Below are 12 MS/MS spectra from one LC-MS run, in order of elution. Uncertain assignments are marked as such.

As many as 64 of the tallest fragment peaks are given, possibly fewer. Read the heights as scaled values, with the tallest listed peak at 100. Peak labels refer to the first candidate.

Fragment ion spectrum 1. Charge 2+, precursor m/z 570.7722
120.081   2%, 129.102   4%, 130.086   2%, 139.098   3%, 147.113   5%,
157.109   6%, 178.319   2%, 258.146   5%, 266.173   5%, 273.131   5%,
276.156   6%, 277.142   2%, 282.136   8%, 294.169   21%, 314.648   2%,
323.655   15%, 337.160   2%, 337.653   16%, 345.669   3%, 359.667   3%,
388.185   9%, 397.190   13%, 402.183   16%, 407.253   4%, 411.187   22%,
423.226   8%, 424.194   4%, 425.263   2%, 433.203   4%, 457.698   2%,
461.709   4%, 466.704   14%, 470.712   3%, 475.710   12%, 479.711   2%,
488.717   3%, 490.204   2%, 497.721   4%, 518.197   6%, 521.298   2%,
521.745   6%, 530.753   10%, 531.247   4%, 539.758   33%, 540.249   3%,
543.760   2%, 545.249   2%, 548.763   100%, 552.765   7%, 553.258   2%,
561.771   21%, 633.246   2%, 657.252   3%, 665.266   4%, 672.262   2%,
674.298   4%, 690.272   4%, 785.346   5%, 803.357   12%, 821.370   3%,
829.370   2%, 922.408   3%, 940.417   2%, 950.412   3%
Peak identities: y1 +K at 147.113, y2 +E at 276.156, y3 +F at 423.226, y5 +GE[+23.9581] at 633.246, y7++ +LT at 424.194, b2 +RH at 294.169, b3 +L at 407.253, b6++ +TGE[+23.9581] at 359.667, b7++ +F at 433.203, b8++ +E at 497.721, y1-H2O at 129.102, y1-NH3 at 130.086, y2-H2O at 258.146, y7-H2O at 829.370, b2-NH3 at 277.142, b8-H2O++ at 488.717, a2 at 266.173, p-H2O++ at 561.771, Imm-F at 120.081
Putative peptide: RHLTGEFEK with an aluminium ion in place of three protons (+23.958 Da); the site is not settled
How sure: 90%

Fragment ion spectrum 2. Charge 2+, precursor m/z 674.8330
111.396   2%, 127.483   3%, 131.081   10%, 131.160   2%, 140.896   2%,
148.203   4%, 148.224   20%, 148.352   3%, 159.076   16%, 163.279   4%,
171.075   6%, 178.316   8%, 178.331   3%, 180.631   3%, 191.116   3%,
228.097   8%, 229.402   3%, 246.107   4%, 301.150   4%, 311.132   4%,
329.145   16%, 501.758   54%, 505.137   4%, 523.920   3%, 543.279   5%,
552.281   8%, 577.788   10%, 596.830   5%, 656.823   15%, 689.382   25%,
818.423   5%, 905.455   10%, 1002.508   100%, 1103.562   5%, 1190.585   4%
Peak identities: y7 at 689.382, y8 +E at 818.423, y9 +S at 905.455, y10 +P at 1002.508, y10++ at 501.758, y11 +T at 1103.562, y11++ at 552.281, y12 +S at 1190.585, b2 +SA at 159.076, b3 +S at 246.107, y11-H2O++ at 543.279, b3-H2O at 228.097, b4-H2O at 329.145, a2 at 131.081
Putative peptide: SASTPSEPSTSAVK
How sure: 90%
Calculated monoisotopic mass: 1347.6518 Da
Cleavages seen: 6 of 13

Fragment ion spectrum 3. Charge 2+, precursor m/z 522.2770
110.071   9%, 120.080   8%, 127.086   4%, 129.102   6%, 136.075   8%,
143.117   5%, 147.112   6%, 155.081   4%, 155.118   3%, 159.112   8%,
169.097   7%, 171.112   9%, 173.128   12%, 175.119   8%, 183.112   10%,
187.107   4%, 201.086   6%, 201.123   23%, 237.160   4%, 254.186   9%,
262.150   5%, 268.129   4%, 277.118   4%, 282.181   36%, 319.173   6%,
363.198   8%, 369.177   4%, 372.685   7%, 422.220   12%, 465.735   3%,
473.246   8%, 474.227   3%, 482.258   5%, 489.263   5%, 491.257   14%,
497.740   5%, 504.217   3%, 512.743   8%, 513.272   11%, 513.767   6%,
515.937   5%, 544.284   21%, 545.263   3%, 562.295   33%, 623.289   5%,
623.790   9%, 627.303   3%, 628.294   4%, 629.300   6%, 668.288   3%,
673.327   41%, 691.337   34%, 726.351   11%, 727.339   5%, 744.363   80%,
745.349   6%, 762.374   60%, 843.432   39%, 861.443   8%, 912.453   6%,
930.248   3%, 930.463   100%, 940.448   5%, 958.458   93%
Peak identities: y1 +R at 175.119, y2 +S at 262.150, y3 +T at 363.198, y4 +Q at 491.257, y5 +A at 562.295, y6 +E[-18.0106] at 673.327, y7 +A at 744.363, y7++ at 372.685, y8 +V at 843.432, y8++ at 422.220, y9 +S at 930.463, y9++ at 465.735, b2 +IS at 201.123, b5 +VAE[-18.0106] at 482.258, y4-H2O at 473.246, y4-NH3 at 474.227, y5-H2O at 544.284, y5-NH3 at 545.263, y7-H2O at 726.351, y7-NH3 at 727.339, y9-H2O at 912.453, b2-H2O at 183.112, b3-H2O at 282.181, a2 at 173.128, p-H2O++ at 513.272, p-NH3++ at 513.767, int(VA-CO) at 143.117, int(SV-CO) at 159.112, int(SV-H2O) at 169.097, int(VA) at 171.112, int(SV) at 187.107, int(SVAE[-18.0106]) at 369.177
Putative peptide: ISVAE[-18.0106]AQTSR
How sure: 85%
Calculated monoisotopic mass: 1042.5407 Da
Cleavages seen: 9 of 9

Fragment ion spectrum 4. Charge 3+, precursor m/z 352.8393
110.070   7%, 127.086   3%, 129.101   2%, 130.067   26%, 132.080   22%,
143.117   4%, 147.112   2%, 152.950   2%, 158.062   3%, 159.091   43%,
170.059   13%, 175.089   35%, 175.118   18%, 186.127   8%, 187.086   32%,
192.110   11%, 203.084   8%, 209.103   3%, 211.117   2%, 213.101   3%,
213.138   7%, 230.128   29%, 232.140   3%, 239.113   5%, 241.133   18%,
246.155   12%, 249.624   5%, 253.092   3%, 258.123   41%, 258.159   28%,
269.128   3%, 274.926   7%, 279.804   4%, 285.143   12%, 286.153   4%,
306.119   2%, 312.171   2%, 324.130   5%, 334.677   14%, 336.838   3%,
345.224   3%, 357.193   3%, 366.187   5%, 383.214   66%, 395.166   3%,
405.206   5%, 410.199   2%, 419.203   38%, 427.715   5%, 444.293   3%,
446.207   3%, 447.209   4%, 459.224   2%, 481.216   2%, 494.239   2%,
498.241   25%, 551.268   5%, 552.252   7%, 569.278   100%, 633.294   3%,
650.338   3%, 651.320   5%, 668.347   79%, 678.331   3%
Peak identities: y1 +R at 175.118, y2 +A at 246.155, y3 +H at 383.214, y3++ at 192.110, y4 +D at 498.241, y4++ at 249.624, y5 +A at 569.278, y5++ at 285.143, y6 +V at 668.347, y6++ at 334.677, y7++ +W at 427.715, b2 +MA at 203.084, y3-NH3 at 366.187, y4-NH3 at 481.216, y5-H2O at 551.268, y5-NH3 at 552.252, y6-H2O at 650.338, y6-NH3 at 651.320, y7-NH3++ at 419.203, a2 at 175.089, int(HA) at 209.103, int(AW-CO) at 230.128, int(DH) at 253.092, int(AW) at 258.123, int(WV-CO) at 258.159, int(WV) at 286.153, int(ADH) at 324.130, int(AWV) at 357.193, int(ADHA) at 395.166, Imm-H at 110.070, Imm-W at 159.091
Putative peptide: MAWVADHAR
How sure: 99%
Calculated monoisotopic mass: 1055.4971 Da
Cleavages seen: 7 of 8

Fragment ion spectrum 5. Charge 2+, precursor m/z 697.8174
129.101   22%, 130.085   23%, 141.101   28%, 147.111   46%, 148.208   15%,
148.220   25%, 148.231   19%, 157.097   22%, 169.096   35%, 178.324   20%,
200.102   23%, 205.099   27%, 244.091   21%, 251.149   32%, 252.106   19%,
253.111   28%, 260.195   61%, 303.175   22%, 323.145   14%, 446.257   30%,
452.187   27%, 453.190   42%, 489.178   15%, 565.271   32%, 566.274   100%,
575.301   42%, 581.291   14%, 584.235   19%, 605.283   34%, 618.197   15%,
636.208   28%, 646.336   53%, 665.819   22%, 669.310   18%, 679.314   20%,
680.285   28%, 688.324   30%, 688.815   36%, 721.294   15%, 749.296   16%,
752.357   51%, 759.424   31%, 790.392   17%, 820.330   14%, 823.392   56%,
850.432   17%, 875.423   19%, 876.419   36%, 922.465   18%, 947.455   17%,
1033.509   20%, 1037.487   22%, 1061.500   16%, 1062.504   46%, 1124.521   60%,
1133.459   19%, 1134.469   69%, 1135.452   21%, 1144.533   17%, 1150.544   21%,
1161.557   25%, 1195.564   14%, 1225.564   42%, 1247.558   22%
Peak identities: y1 +K at 147.111, y2 +I at 260.195, y4 +DA at 446.257, y5 +E at 575.301, y6 +A at 646.336, y7 +L at 759.424, b2 +LH at 251.149, b4 +C[+47.9847]S at 489.178, b5 +M[+15.9949] at 636.208, b6 +L at 749.296, b7 +A at 820.330, y1-H2O at 129.101, y1-NH3 at 130.085, b5-H2O at 618.197, a6 at 721.294, p-CH4SO++ at 665.819, p-H2O++ at 688.815
Putative peptide: LHC[+47.9847]SM[+15.9949]LAEDAIK
How sure: 85%
Calculated monoisotopic mass: 1393.6218 Da
Cleavages seen: 8 of 11

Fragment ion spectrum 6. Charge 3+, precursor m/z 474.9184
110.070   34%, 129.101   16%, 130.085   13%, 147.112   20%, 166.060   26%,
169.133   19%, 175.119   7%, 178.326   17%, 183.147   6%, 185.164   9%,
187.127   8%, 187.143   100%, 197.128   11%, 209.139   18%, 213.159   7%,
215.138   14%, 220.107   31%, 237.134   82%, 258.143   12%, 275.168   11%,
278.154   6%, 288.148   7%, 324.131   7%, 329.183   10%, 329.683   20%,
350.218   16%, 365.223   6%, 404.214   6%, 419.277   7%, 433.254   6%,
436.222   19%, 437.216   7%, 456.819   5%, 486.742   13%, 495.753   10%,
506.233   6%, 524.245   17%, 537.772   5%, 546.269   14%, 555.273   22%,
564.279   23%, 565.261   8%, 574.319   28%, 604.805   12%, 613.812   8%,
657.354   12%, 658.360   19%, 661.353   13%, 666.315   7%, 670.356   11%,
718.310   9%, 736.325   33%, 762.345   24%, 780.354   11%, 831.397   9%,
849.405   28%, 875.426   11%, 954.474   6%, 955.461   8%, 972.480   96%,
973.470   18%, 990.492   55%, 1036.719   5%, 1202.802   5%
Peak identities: y1 +K at 147.112, y2 +M at 278.154, y4 +SA at 436.222, y5 +E at 565.261, y6 +T at 666.315, y7 +N at 780.354, y9 +PL at 990.492, y9++ at 495.753, y10++ +H at 564.279, y11++ +V at 613.812, y12++ +I at 670.356, b2 +T[-18.0106]I at 197.128, b4 +VH at 433.254, y1-H2O at 129.101, y1-NH3 at 130.085, y7-H2O at 762.345, y8-H2O at 875.426, y9-H2O at 972.480, y9-NH3 at 973.470, y9-H2O++ at 486.742, y10-H2O++ at 555.273, y11-H2O++ at 604.805, y12-H2O++ at 661.353, a2 at 169.133, int(IV-CO) at 185.164, int(VH-CO) at 209.139, int(IV) at 213.159, int(VH) at 237.134, int(LNT) at 329.183, int(IVH) at 350.218, Imm-H at 110.070
Putative peptide: T[-18.0106]IVHPLNTESAMK
How sure: 50%
Could also be: TIVHPLNT[-18.0106]ESAMK, probability 10%
Positional isomers that this scan does not fully resolve.

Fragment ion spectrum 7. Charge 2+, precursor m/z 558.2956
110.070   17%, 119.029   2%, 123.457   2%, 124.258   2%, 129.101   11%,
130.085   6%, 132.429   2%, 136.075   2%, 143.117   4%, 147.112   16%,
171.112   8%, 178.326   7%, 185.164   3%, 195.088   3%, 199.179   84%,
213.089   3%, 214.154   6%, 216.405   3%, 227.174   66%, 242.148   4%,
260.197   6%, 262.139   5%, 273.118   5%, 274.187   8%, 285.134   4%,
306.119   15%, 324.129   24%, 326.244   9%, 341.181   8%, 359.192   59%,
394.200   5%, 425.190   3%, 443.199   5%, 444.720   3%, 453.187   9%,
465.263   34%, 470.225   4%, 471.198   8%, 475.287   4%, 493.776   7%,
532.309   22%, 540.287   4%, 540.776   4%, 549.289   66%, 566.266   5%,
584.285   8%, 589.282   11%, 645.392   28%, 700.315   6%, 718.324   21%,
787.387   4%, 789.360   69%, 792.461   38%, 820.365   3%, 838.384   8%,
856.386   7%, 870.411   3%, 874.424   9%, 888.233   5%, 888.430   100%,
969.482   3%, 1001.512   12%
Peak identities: y1 +K at 147.112, y2 +I at 260.197, y4 +SQ at 475.287, y5 +G at 532.309, y6 +L at 645.392, y7 +F at 792.461, y8++ +H at 465.263, y9++ +G at 493.776, b3 +EGH at 324.129, b4 +F at 471.198, b5 +L at 584.285, b8 +GSQ at 856.386, b9 +I at 969.482, y1-H2O at 129.101, y1-NH3 at 130.085, b3-H2O at 306.119, b4-H2O at 453.187, b5-H2O at 566.266, b8-H2O at 838.384, p-H2O++ at 549.289, int(GSQ) at 273.118, Imm-H at 110.070
Putative peptide: EGHFLGSQIK
How sure: 99%
Calculated monoisotopic mass: 1114.5771 Da
Cleavages seen: 8 of 9

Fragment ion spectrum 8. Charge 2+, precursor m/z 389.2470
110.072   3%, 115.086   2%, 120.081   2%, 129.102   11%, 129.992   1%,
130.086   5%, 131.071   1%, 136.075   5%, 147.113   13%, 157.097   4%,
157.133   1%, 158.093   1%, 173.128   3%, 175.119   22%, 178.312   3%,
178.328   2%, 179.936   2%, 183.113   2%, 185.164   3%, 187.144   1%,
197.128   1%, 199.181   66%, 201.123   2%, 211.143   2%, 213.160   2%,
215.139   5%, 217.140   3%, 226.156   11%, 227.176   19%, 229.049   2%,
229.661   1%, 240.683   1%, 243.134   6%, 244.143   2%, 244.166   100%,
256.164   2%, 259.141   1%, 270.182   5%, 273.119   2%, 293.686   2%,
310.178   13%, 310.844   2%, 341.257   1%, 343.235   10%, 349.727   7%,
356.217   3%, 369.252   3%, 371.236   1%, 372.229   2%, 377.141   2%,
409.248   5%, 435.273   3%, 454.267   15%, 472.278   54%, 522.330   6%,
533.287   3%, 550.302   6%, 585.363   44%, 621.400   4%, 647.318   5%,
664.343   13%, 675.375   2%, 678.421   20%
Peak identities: y1 +K at 147.113, y2 +Y at 310.178, y3 +V at 409.248, y4 +I at 522.330, y5 +V at 621.400, y6 +G at 678.421, b2 +VG at 157.097, b3 +V at 256.164, b4 +I at 369.252, y1-NH3 at 130.086, a2 at 129.102, a4 at 341.257, Imm-Y at 136.075
Putative peptide: VGVIVYK
How sure: 99%
Calculated monoisotopic mass: 776.4796 Da
Cleavages seen: 6 of 6

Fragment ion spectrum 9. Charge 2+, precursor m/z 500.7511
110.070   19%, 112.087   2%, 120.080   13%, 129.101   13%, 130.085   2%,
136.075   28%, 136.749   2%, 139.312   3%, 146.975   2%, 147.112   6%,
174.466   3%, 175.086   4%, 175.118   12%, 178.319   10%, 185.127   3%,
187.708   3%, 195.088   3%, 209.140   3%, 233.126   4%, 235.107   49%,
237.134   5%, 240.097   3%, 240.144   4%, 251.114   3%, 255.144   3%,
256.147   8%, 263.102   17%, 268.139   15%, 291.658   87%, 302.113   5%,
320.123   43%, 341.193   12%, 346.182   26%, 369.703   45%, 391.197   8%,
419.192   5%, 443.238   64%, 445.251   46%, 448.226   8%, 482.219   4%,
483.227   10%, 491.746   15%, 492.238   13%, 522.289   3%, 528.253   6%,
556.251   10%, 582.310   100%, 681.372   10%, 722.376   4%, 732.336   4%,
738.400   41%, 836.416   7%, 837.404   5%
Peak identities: y1 +R at 175.118, y3 +NG at 346.182, y4 +V at 445.251, y5 +H at 582.310, y5++ at 291.658, y6 +V at 681.372, y6++ at 341.193, y7 +G at 738.400, y7++ at 369.703, y8++ +F at 443.238, b2 +DF at 263.102, b3 +G at 320.123, b4 +V at 419.192, b5 +H at 556.251, b3-H2O at 302.113, a2 at 235.107, a4 at 391.197, a5 at 528.253, p-H2O++ at 491.746, p-NH3++ at 492.238, int(VH-CO) at 209.140, int(VH) at 237.134, Imm-H at 110.070, Imm-R-NH3 at 112.087, Imm-F at 120.080
Putative peptide: DFGVHVNGR
How sure: 99%
Calculated monoisotopic mass: 999.4886 Da
Cleavages seen: 7 of 8

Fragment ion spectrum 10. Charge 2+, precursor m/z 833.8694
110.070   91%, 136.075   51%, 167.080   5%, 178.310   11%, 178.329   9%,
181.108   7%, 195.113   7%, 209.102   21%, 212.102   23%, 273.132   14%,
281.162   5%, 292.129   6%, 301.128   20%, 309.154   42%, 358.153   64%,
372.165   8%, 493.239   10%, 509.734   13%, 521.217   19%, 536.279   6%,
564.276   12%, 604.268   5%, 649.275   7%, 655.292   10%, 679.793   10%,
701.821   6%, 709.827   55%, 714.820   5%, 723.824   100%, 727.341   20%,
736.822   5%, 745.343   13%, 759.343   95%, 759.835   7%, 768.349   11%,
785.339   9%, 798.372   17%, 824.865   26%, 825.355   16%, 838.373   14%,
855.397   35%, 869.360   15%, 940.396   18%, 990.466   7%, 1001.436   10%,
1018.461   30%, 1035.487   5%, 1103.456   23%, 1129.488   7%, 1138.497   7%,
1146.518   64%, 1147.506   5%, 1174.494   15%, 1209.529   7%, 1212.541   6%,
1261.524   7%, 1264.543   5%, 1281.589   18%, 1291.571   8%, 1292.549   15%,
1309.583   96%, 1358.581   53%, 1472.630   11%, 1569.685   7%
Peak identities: y3 +HAM at 358.153, y4 +Y at 521.217, y5 +Q at 649.275, y7 +GY at 869.360, y8 +A at 940.396, y9 +Y at 1103.456, y10 +A at 1174.494, y11 +S at 1261.524, y12 +P at 1358.581, y12++ at 679.793, y13 +N at 1472.630, y13++ at 736.822, y14 +P at 1569.685, y14++ at 785.339, b2 +PP at 195.113, b3 +N at 309.154, b5 +PS at 493.239, b6 +A at 564.276, b7 +Y at 727.341, b8 +A at 798.372, b9 +G at 855.397, b10 +Y at 1018.461, b11 +Q at 1146.518, b12 +Y at 1309.583, b13++ +H at 723.824, b14++ +A at 759.343, b3-NH3 at 292.129, b9-NH3 at 838.373, b10-NH3 at 1001.436, b11-NH3 at 1129.488, b12-H2O at 1291.571, b12-NH3 at 1292.549, b13-H2O++ at 714.820, a3 at 281.162, a6 at 536.279, a10 at 990.466, a12 at 1281.589, p-H2O++ at 824.865, p-NH3++ at 825.355, int(HA-CO) at 181.108, int(HA) at 209.102, int(PN) at 212.102, int(YH-CO) at 273.132, int(YH) at 301.128, int(YHA) at 372.165, Imm-H at 110.070, Imm-Y at 136.075
Putative peptide: PPNPSAYAGYQYHAM
How sure: 99%
Calculated monoisotopic mass: 1665.7246 Da
Cleavages seen: 14 of 14

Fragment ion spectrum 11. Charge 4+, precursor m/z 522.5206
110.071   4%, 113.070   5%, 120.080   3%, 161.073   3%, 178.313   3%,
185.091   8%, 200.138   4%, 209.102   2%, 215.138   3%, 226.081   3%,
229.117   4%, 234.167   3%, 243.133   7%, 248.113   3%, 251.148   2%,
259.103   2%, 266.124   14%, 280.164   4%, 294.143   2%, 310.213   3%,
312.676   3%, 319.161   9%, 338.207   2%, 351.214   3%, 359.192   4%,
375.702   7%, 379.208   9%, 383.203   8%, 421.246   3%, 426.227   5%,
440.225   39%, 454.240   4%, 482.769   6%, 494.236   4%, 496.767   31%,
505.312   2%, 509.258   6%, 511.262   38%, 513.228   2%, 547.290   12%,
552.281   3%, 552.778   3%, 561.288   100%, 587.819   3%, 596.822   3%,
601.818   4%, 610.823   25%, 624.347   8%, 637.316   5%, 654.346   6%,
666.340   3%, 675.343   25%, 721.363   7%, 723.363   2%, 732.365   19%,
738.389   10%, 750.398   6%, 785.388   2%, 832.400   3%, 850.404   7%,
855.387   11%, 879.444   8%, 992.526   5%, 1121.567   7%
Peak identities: y3 +HLN at 383.203, y4 +A at 454.240, y5 +G at 511.262, y6 +L at 624.347, y6++ at 312.676, y7 +N at 738.389, b4 at 509.258, b5 +Q at 637.316, b5++ at 319.161, b6 +L at 750.398, b6++ at 375.702, b7 +E at 879.444, b7++ at 440.225, b8 +L at 992.526, b8++ at 496.767, b9 +E at 1121.567, b9++ at 561.288, b10++ +V at 610.823, b11++ +E at 675.343, b12++ +N at 732.365, y2-NH3 at 229.117, y5-NH3 at 494.236, y7-NH3 at 721.363, y8-NH3 at 850.404, b9-H2O++ at 552.281, b9-NH3++ at 552.778, b10-H2O++ at 601.818, b11-H2O++ at 666.340, b12-H2O++ at 723.363, int(AH) at 209.102, int(LE-CO) at 215.138, int(LE) at 243.133, int(HL) at 251.148, int(QH) at 266.124, int(HQL) at 379.208, Imm-H at 110.071
Putative peptide: RSQHQLELEVENLGAHLN
How sure: 99%
Calculated monoisotopic mass: 2086.0556 Da
Cleavages seen: 12 of 17

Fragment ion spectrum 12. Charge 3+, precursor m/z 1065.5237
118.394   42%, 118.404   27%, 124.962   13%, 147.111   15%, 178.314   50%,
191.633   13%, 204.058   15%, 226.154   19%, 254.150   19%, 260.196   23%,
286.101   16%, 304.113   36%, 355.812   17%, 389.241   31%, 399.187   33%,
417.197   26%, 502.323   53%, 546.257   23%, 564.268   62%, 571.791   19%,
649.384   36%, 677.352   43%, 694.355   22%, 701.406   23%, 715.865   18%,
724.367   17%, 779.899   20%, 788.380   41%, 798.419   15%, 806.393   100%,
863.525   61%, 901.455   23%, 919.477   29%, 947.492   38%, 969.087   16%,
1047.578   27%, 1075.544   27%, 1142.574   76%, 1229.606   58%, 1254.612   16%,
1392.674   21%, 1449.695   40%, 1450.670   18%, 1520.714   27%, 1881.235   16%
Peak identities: y1 +K at 147.111, y2 +L at 260.196, y7 at 701.406, y11 at 1142.574, y11++ at 571.791, y12 +S at 1229.606, y13 +Y at 1392.674, y14 +G at 1449.695, y15 +A at 1520.714, b12 at 1075.544, b15++ +PTN at 694.355, b17++ +ST at 788.380, int(PGV) at 254.150
Putative peptide: GAPGVAADVSHIPTNSTVAGYSPDNN[+0.9840]GIAEALK
How sure: 70%
Could also be: GAPGVAADVSHIPTNSTVAGYSPDN[+0.9840]NGIAEALK, probability 20%
Positional isomers that this scan does not fully resolve.

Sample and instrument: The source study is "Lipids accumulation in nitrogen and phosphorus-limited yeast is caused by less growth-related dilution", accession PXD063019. The study's record names Yarrowia lipolytica and Rhodotorula toruloides. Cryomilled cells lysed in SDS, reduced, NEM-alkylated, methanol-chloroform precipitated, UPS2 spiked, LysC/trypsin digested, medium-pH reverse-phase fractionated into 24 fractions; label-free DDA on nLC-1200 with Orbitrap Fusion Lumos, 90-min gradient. Conditions of this sample: strain: IFO0880; material: cells; method: label-free data-dependent acquisition, Orbitrap Fusion Lumos. enzyme=trypsin. The data were collected using HCD fragmentation.